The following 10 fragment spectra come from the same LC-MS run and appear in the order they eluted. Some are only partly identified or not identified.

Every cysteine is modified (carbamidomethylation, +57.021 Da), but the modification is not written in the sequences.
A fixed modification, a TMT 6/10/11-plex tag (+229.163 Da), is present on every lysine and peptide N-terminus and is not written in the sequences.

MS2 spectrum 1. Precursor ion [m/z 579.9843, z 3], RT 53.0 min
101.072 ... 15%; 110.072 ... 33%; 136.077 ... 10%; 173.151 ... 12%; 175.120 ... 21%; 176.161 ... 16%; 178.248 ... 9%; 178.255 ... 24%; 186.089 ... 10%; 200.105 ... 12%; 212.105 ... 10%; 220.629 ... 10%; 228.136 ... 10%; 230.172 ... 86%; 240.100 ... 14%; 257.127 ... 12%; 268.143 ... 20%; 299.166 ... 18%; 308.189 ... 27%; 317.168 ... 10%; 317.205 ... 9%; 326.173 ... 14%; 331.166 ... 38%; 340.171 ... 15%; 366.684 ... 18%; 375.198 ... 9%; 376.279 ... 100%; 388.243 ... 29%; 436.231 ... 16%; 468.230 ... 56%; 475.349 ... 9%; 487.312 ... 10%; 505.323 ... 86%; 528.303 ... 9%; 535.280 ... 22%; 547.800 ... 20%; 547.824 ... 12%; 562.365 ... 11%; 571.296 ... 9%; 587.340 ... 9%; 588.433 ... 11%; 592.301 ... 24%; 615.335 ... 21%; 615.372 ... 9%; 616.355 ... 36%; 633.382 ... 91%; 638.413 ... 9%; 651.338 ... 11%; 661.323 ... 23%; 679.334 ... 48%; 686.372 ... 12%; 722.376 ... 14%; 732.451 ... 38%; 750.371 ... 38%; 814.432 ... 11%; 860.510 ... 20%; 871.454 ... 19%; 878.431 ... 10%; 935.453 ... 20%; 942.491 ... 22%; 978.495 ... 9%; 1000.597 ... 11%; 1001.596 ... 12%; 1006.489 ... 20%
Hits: {"SAM(ox)GSAQGAVQEK": 0.99}
Monoisotopic mass: 1736.9133 Da; Share of listed intensity explained: 66%; Bonds covered: 12 of 12; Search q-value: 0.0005; Protein match: Uncharacterized protein (Dhaf_0992, B8FYG5); Neutral mass: 1736.931 Da; Cleavage: one end was not made by the enzyme
Fragment ions: y1 (376.28); y2 (505.32); y3 (633.38); y4 (732.45); y6 (860.51); b1 (317.21); b2 (388.24); b3 (535.28); b4 (592.30); b5 (679.33); b6 (750.37); b7 (878.43); b8 (935.45); b9 (1006.49); y2-H2O (487.31); y3-H2O (615.37); y3-NH3 (616.36); y3-H2O 2+ (308.19); b4-CH4SO (528.30); b5-CH4SO (615.34); b5-H2O (661.32); b6-CH4SO (686.37); b7-CH4SO (814.43); b8-CH4SO (871.45); b9-CH4SO (942.49); a5 (651.34); a6 (722.38); a9 (978.50); QG internal (186.09); AQ internal (200.11); VQ internal (228.14); AQG internal (257.13); immonium Q (101.07); intact tag (230.17)

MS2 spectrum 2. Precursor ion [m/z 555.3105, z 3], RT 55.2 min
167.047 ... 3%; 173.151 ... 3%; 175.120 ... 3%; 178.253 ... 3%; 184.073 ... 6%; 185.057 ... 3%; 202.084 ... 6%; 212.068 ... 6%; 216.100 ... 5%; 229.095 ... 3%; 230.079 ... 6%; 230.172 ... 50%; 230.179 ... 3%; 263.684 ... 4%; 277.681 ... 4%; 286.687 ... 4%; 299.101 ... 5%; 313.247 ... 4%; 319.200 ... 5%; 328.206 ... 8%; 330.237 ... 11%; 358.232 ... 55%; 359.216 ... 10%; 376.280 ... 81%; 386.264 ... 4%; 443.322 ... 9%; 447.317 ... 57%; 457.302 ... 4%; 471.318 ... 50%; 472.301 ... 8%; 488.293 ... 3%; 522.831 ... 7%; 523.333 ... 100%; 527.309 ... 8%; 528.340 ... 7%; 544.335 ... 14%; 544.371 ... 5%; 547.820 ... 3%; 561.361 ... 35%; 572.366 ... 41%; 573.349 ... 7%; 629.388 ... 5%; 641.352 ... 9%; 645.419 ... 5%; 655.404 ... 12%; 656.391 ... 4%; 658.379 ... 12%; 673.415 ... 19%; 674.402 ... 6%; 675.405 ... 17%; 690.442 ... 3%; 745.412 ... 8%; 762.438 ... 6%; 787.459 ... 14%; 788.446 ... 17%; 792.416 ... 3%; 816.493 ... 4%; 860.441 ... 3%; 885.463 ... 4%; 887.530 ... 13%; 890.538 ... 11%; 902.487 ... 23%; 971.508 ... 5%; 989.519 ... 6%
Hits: {"QLTTNN(deam)SNNAK": 0.75, "QLTTN(deam)NSNNAK": 0.25}
Localization is not certain.
Protein match: Flagellin (Dhaf_4189, B8FTV4); Neutral mass: 1662.910 Da
Fragment ions, taking the likeliest candidate: y1 (376.28); y2 (447.32); y3 (561.36); y4 (675.41); y5 (762.44); b1 (358.23); b2 (471.32); b3 (572.37); b4 (673.42); b5 (787.46); b6 (902.49); b7 (989.52); y3-NH3 (544.34); y4-NH3 (658.38); y5-NH3 (745.41); y6-NH3 (860.44); b4-H2O (655.40); b4-NH3 (656.39); b6-NH3 (885.46); b7-H2O (971.51); a1 (330.24); a2 (443.32); a3 (544.37); a4 (645.42); SN-H2O internal (184.07); SN internal (202.08); TN internal (216.10); NN internal (229.10); NN(deam) internal (230.08); intact tag (230.17)

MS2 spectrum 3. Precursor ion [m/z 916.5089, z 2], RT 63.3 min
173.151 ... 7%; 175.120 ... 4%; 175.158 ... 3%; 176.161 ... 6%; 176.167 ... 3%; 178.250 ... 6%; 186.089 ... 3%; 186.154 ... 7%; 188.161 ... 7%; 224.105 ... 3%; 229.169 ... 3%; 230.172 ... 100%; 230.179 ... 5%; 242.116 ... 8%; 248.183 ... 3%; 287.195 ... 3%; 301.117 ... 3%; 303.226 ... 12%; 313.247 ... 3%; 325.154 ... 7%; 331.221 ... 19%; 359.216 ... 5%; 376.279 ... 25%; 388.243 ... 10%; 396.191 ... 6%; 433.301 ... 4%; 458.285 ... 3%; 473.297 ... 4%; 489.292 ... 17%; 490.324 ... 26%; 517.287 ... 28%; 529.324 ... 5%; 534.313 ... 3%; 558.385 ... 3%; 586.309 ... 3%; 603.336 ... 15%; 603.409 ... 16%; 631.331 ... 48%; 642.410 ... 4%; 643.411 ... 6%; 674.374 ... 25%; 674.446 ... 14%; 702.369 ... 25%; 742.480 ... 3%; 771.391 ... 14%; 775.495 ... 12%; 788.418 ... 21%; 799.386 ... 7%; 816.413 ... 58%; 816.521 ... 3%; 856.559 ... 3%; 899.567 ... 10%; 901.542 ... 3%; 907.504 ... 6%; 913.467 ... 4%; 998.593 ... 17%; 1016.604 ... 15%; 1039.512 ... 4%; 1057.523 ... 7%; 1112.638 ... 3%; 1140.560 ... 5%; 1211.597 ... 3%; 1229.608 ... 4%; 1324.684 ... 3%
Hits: {"TGENANP(ox)QTALNK": 0.45}
Neutral mass: 1831.003 Da
Fragment ions: y1 (376.28); y2 (490.32); y3 (603.41); y4 (674.45); y5 (775.50); y7 (1016.60); b1 (331.22); b2 (388.24); b3 (517.29); b4 (631.33); b5 (702.37); b6 (816.41); b8 (1057.52); b10 (1229.61); y2-NH3 (473.30); y7-H2O (998.59); y8-H2O (1112.64); b6-NH3 (799.39); b8-H2O (1039.51); b9-H2O (1140.56); b10-H2O (1211.60); b11-H2O (1324.68); a1 (303.23); a3 (489.29); a4 (603.34); a5 (674.37); a6 (788.42); precursor-H2O 2+ (907.50); NA internal (186.09); P(ox)Q internal (242.12); GEN internal (301.12); intact tag (230.17)

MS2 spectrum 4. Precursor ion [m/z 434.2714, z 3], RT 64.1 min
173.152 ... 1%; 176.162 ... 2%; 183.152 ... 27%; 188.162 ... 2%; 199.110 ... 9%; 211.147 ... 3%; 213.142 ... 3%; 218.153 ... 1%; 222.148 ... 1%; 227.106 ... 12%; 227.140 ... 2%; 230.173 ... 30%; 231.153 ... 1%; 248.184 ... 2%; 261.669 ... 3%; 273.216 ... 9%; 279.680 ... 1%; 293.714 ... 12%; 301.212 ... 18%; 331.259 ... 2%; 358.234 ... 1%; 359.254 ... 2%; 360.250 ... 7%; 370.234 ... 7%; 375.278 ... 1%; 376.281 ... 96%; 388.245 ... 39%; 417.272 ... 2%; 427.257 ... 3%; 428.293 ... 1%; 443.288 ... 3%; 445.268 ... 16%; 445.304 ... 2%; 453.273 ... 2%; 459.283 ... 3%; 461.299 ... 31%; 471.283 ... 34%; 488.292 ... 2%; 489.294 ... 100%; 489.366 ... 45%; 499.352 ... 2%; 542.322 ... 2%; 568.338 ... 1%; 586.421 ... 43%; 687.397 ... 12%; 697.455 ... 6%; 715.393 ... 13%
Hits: {"ASTPEPIK": 0.99}
Monoisotopic mass: 1299.7804 Da; Share of listed intensity explained: 90%; Bonds covered: 7 of 7; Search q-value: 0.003; Protein match: Uncharacterized protein (Dhaf_3720, B8FRH6); Neutral mass: 1299.792 Da; Cleavage: one end was not made by the enzyme
Fragment ions: y1 (376.28); y2 (489.37); y3 (586.42); y3 2+ (293.71); y4 2+ (358.23); b1 (301.21); b2 (388.25); b3 (489.29); b5 (715.39); y1-NH3 (359.25); y4-H2O (697.46); b2-H2O (370.23); b3-H2O (471.28); b4-H2O (568.34); a1 (273.22); a2 (360.25); a3 (461.30); a5 (687.40); PI-CO internal (183.15); TP internal (199.11); PI internal (211.15); PE internal (227.11); intact tag (230.17)

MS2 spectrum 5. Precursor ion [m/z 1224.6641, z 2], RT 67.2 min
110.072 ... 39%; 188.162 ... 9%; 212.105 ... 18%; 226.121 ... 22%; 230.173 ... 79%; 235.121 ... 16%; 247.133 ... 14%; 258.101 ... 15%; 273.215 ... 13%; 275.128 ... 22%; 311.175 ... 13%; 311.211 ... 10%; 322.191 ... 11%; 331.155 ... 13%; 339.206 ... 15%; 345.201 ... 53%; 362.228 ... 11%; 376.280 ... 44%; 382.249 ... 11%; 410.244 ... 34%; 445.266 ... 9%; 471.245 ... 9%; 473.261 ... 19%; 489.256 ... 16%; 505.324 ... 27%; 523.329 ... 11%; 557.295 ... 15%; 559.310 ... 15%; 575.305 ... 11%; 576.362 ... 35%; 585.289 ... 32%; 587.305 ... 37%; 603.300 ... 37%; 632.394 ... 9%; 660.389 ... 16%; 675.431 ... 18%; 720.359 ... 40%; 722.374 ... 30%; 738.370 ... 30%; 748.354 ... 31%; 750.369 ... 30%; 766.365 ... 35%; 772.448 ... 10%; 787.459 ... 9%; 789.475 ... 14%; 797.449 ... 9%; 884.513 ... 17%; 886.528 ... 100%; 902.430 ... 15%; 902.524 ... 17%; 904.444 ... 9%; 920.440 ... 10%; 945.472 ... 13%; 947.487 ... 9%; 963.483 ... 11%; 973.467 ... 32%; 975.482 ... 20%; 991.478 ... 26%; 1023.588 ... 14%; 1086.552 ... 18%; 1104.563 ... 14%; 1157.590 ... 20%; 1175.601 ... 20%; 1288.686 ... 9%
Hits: {"DQNYP(ox)GAIAIHHPNVAEK": 0.65}
Neutral mass: 2447.314 Da
Fragment ions: y1 (376.28); y2 (505.32); y3 (576.36); y4 (675.43); y5 (789.48); y6 (886.53); y7 (1023.59); b1 (345.20); b2 (473.26); b3 (587.31); b4 (750.37); b6 (920.44); b7 (991.48); b8 (1104.56); b9 (1175.60); b10 (1288.69); y5-NH3 (772.45); b6-H2O (902.43); b7-H2O (973.47); b8-H2O (1086.55); b9-H2O (1157.59); a2 (445.27); a3 (559.31); a4 (722.37); a7 (963.48); PN internal (212.11); HP internal (235.12); HH-CO internal (247.13); HH internal (275.13); PNV internal (311.18); AIH internal (322.19); immonium H (110.07); intact tag (230.17)

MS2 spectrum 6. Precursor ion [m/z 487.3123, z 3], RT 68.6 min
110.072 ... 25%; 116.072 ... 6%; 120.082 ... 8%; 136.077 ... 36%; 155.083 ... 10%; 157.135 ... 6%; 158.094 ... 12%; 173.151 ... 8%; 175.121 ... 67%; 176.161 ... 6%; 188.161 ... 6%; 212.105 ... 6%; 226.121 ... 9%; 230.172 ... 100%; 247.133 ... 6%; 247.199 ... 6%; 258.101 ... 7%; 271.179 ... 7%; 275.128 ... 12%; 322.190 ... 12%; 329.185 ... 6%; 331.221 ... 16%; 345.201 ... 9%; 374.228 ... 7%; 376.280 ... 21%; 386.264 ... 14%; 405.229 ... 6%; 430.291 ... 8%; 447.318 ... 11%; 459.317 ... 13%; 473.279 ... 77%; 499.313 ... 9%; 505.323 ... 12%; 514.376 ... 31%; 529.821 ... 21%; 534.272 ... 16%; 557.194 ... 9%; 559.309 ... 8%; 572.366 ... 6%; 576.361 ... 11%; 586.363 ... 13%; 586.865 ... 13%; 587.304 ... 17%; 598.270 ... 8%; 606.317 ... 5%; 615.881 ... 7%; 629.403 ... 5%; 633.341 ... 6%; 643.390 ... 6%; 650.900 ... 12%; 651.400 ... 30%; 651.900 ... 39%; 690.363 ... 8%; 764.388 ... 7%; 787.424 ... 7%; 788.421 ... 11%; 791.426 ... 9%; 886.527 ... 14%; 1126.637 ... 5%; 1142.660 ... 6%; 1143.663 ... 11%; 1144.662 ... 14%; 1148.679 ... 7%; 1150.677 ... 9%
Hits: {"NKEDILIR selected as M+1": 0.99}
Monoisotopic mass: 1457.8972 Da; Share of listed intensity explained: 37%; Bonds covered: 5 of 7; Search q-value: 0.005; Protein match: Transcriptional regulator, TetR family (Dhaf_4533, B8FWN6); Neutral mass: 1458.915 Da (M+1 peak)
Fragment ions: y1 (175.12); y4 (514.38); y5 (629.40); b4 2+ (473.28); b5 2+ (529.82); b6 2+ (586.36); y1-NH3 (158.09); y2-NH3 (271.18); intact tag (230.17); b6 2+ isotope (586.87)

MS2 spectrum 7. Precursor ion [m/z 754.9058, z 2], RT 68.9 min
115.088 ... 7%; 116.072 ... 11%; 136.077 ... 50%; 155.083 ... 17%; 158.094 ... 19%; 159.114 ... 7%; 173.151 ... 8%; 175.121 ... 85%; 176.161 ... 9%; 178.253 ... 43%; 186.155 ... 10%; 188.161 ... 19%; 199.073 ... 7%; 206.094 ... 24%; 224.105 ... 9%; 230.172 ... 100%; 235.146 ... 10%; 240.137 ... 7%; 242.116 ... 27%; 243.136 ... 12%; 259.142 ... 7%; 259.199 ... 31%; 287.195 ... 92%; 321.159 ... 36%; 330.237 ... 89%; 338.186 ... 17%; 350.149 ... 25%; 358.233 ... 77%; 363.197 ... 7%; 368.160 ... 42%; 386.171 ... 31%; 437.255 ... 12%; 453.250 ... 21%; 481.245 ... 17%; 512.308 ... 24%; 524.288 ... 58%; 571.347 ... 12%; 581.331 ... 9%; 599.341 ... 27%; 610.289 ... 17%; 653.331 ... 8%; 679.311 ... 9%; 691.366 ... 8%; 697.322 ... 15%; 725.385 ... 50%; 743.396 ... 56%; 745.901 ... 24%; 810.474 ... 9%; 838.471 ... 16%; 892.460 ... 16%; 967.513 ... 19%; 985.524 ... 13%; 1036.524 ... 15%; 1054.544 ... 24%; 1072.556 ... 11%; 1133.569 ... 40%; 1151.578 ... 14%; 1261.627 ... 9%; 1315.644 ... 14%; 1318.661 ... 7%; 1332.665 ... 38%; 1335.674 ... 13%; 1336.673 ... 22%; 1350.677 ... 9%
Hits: no confident match
Neutral mass: 1507.797 Da

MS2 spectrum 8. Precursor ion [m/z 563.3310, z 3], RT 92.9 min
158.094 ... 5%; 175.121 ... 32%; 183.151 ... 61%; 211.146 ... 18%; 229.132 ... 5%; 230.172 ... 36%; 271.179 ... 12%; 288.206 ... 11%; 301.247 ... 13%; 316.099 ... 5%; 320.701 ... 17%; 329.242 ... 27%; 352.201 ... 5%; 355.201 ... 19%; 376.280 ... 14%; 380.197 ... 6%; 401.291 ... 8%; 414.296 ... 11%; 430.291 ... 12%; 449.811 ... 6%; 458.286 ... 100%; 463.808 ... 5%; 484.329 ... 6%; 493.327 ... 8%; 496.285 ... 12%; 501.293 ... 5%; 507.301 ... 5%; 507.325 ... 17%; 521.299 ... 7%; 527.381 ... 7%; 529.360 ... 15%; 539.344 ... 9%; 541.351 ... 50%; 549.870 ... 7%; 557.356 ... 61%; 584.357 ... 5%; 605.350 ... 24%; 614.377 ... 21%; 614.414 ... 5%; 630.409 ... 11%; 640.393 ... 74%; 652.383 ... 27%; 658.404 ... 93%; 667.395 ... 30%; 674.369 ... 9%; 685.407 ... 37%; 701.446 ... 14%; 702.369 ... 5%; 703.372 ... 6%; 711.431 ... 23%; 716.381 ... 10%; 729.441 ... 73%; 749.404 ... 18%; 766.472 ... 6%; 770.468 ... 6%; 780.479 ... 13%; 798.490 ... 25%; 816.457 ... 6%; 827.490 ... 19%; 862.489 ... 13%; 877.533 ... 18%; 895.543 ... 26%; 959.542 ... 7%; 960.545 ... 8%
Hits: {"VEVTAPLQGM(diox)ILR": 0.85}
Monoisotopic mass: 1686.9541 Da; Share of listed intensity explained: 60%; Bonds covered: 10 of 12; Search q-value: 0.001; Protein match: Ribosome hibernation promoting factor (hpf, B8FYZ1); Neutral mass: 1686.971 Da
Fragment ions: y1 (175.12); y2 (288.21); y3 (401.29); y6 (749.40); y7 (862.49); y8 (959.54); b1 (329.24); b2 (458.29); b3 (557.36); b4 (658.40); b5 (729.44); y1-NH3 (158.09); y2-NH3 (271.18); b3-H2O (539.34); b4-H2O (640.39); b5-H2O (711.43); a1 (301.25); a2 (430.29); a3 (529.36); a4 (630.41); a5 (701.45); PL-CO internal (183.15); PL internal (211.15); intact tag (230.17); y8 isotope (960.55)

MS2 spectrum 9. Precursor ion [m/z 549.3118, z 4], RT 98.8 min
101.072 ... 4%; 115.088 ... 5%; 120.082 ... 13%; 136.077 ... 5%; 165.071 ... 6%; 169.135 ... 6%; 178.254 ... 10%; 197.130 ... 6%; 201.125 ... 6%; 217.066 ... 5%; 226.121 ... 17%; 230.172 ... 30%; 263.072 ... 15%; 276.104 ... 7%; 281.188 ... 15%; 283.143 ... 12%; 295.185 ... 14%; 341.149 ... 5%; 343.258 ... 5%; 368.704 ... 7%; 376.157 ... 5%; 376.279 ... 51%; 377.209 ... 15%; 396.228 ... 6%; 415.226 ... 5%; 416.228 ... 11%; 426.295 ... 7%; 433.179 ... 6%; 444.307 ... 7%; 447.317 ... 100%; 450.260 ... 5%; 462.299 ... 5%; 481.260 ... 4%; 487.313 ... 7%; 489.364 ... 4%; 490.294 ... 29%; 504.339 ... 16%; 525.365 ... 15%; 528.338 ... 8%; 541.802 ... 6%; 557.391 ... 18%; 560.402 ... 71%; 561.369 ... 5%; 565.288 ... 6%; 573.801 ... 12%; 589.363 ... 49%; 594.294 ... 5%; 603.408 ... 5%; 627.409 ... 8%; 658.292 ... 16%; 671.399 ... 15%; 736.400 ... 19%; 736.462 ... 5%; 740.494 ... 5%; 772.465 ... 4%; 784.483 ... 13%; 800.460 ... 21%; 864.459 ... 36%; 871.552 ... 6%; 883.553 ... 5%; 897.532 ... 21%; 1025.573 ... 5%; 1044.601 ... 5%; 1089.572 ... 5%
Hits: {"M(diox)LVMQPQGLM(ox)DIIAK": 0.30, "MLVM(diox)QPQGLM(ox)DIIAK": 0.10}
Localization is not certain.
Neutral mass: 2193.218 Da
Fragment ions, taking the likeliest candidate: y1 (376.28); y2 (447.32); y3 (560.40); b4 (736.40); b5 (864.46); b7 (1089.57); y6-CH4SO (871.55); PQG internal (283.14); LM(ox)D internal (376.16); PQGL internal (396.23); GLM(ox)D internal (433.18); PQGLM(ox)D internal (658.29); immonium Q (101.07); intact tag (230.17)

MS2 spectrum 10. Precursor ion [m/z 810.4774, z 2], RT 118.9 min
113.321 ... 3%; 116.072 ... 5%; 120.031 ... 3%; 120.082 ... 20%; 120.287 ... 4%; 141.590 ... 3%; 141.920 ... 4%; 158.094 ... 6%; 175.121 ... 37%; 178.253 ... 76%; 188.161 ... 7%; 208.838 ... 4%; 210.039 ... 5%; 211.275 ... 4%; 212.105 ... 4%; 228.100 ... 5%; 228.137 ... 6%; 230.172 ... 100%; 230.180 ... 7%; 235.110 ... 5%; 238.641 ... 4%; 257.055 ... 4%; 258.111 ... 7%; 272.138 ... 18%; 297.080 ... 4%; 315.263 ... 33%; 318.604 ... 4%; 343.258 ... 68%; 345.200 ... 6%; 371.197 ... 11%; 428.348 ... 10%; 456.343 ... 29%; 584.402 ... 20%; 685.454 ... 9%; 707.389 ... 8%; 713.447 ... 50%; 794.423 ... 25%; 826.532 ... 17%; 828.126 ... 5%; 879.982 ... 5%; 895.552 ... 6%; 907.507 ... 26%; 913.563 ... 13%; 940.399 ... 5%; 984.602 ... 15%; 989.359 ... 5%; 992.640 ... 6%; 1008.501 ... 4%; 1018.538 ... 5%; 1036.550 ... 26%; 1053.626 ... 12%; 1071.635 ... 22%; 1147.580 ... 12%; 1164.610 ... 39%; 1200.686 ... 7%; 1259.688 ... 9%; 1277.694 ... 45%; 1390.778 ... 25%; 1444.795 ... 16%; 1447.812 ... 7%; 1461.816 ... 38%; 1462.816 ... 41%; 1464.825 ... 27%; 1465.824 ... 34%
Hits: {"LIQEISASFLNR": 0.99}
Monoisotopic mass: 1618.9245 Da; Share of listed intensity explained: 66%; Bonds covered: 9 of 11; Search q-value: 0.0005; Protein match: lipoate--protein ligase (Dhaf_2894, B8FYJ4); Neutral mass: 1618.940 Da; Cleavage: one end was not made by the enzyme
Fragment ions: y1 (175.12); y6 (707.39); y7 (794.42); y8 (907.51); y9 (1036.55); y10 (1164.61); y11 (1277.69); b1 (343.26); b2 (456.34); b3 (584.40); b4 (713.45); b5 (826.53); b6 (913.56); b7 (984.60); b8 (1071.64); y1-NH3 (158.09); y2-NH3 (272.14); y9-H2O (1018.54); y10-NH3 (1147.58); y11-H2O (1259.69); b6-H2O (895.55); b8-H2O (1053.63); b9-H2O (1200.69); a1 (315.26); a2 (428.35); a4 (685.45); LN internal (228.14); SF internal (235.11); QE internal (258.11); IQE internal (371.20); immonium F (120.08); intact tag (230.17)

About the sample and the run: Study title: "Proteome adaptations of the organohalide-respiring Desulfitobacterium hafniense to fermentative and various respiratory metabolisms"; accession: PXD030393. This sample is of Desulfitobacterium hafniense DCB-2 origin. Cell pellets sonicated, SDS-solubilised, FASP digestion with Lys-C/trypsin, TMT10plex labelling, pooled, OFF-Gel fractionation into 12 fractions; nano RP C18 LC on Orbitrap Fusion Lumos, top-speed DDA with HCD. Sample details: strain: DCB-2; material: cells; extract: OFF-Gel peptide fraction; fraction: 07. The sample was digested using trypsin. Fragmentation was carried out by HCD, with Orbitrap Fusion Lumos as the instrument.